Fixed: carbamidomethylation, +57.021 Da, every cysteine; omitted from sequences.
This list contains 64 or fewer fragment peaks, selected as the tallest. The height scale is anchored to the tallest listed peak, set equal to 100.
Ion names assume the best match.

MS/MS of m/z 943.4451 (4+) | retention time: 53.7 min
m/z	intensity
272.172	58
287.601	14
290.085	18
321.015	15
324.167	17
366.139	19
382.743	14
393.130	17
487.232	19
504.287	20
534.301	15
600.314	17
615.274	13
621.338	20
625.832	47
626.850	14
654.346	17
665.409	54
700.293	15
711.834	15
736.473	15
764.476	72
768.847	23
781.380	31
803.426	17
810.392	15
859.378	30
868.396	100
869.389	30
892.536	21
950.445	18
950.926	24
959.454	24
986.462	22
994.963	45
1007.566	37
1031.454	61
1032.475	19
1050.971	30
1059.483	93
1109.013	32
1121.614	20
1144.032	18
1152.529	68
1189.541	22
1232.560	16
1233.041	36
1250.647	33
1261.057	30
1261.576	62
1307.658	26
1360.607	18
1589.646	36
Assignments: 272.172 y2 +PR | 534.301 y4 +YV | 621.338 y5 +S | 781.380 y6 +C | 868.396 y7 +S | 1031.454 y8 +Y | 1189.541 y10 +GT | 1360.607 y12 +GN | 1589.646 y14 +DN | 859.378 y15++ +K | 959.454 y17++ +TV | 994.963 y18++ +A | 1059.483 y19++ +E | 1109.013 y20++ +V | 1152.529 y21++ +S | 1232.560 y22++ +C | 1261.057 y23++ +G | 665.409 b6 | 764.476 b7 +V | 382.743 b7++ | 892.536 b8 +Q | 1007.566 b9 +D | 504.287 b9++ | 1121.614 b10 +N | 1250.647 b11 +E | 625.832 b11++ | 1307.658 b12 +G | 654.346 b12++ | 950.445 y17-H2O++ | 950.926 y17-NH3++ | 986.462 y18-NH3++ | 1050.971 y19-NH3++ | 1144.032 y21-NH3++
Leading candidate: APLRVQVQDNEGCSVEATVKDNGNGTYSCSYVPR (0.99)
Monoisotopic mass: 3769.7424 Da | Precursor mass error: +2.3 ppm | Share of listed intensity explained: 74% | Bonds covered: 22 of 33 | Protein match: Filamin-A (Flna, Q8BTM8) | Position in protein: 705-738 | Organism: Mus musculus

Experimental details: Taxon: Mus musculus. Conditions of this sample: material: platelet lysate; extract: HILIC glycopeptide enrichment of tryptic peptides. Peptides were generated by digestion with trypsin. For these measurements the instrument was Orbitrap Exploris 480 and fragmentation was done by HCD.